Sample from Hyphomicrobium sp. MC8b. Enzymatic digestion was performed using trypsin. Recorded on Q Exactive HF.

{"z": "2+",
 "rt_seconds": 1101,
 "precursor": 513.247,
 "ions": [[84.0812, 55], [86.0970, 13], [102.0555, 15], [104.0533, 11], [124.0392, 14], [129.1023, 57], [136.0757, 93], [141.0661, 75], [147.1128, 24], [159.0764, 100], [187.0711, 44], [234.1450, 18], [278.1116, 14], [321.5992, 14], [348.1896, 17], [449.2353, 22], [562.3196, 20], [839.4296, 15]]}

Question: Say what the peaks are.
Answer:
K-NH3 immonium	84.0812
L/I immonium	86.0970
E immonium	102.0555
y1-H2O	129.1023
Y immonium	136.0757
y1	147.1128
a2	159.0764
b2	187.0711
y2	234.1450
internal GGY	278.1116
y3	348.1896
y4	449.2353
y5	562.3196
y8	839.4296

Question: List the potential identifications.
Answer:
  GEGGYLTNSK (near certain, 99%)